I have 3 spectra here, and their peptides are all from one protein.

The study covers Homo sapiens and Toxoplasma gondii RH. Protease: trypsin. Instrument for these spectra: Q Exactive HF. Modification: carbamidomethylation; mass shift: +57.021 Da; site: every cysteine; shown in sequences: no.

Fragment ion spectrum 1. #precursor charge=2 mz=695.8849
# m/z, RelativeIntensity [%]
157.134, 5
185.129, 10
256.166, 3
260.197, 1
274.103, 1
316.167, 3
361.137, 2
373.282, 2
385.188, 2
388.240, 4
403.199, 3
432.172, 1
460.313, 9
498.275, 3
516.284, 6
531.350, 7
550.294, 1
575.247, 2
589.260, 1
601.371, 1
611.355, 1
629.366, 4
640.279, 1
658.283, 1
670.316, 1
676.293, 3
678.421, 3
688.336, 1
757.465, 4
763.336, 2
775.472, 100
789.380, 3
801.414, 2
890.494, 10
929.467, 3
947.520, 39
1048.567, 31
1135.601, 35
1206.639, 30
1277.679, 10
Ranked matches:
  LAASTGDPFASLLK (prob. 99%)
Labelled peaks:
260.20	y2
373.28	y3
460.31	y4
531.35	y5
678.42	y6
775.47	y7
388.24	y7(2+)
890.49	y8
947.52	y9
1048.57	y10
1135.60	y11
1206.64	y12
1277.68	y13
185.13	b2
256.17	b3
757.47	y7-H2O
157.13	a2
274.10	internal TGD
316.17	internal PFA
361.14	internal STGD
403.20	internal PFAS
516.28	internal PFASL
629.37	internal PFASLL

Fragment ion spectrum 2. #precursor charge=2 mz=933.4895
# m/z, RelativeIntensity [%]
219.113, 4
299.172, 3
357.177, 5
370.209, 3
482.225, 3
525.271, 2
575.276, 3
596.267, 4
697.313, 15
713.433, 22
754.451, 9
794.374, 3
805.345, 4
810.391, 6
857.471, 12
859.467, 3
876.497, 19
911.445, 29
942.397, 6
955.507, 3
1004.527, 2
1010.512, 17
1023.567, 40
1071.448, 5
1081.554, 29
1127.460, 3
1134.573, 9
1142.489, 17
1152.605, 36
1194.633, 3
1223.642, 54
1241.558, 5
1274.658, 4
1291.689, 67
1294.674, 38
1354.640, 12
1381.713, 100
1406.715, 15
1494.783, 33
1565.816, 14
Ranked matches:
  FAIQDPIAVTITNYGDK (prob. 99%)
Labelled peaks:
482.23	y4
596.27	y5
697.31	y6
810.39	y7
911.45	y8
1010.51	y9
1081.55	y10
1194.63	y11
1291.69	y12
1406.72	y13
219.11	b2
575.28	b5
1274.66	y12-NH3
357.18	internal IQD
Probable second peptide in the scan: VAQALSAAEFYPQILSR [z=2] - b3 299.17, b4 370.21, y6 713.43, y7 876.50, y8 1023.57, y9 1152.61, y10 1223.64, y11 1294.67, y12 1381.71, y13 1494.78

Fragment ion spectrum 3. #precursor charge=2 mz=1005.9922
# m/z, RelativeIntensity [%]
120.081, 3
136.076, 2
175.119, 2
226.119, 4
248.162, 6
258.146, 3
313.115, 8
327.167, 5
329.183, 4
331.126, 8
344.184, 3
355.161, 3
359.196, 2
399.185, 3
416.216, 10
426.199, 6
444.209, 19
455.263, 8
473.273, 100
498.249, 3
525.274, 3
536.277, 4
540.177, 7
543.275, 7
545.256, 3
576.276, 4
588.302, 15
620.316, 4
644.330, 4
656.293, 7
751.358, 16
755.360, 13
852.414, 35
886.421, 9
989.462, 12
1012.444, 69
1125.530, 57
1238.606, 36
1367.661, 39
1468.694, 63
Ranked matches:
  DASGLVTELLCTYDPQTK (prob. 99%)
Labelled peaks:
248.16	y2
473.27	y4
588.30	y5
751.36	y6
852.41	y7
1012.44	y8
1125.53	y9
1238.61	y10
1367.66	y11
1468.69	y12
331.13	b4
444.21	b5
543.28	b6
644.33	b7
359.20	y3-NH3
455.26	y4-H2O
313.12	b4-H2O
426.20	b5-H2O
525.27	b6-H2O
755.36	b8-H2O
416.22	a5
226.12	internal PQ
258.15	internal SGL
327.17	internal PQT
329.18	internal ASGL
344.18	internal TEL
540.18	internal CTYD
136.08	imm(Y)

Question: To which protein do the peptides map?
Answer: glutamine--tRNA ligase (BN1205_007070, B6KTZ0, Toxoplasma gondii).

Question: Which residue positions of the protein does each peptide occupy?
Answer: LAASTGDPFASLLK (90-103), FAIQDPIAVTITNYGDK (589-605), DASGLVTELLCTYDPQTK (671-688).

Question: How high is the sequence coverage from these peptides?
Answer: Coverage by residue: 49 of 860 (6%).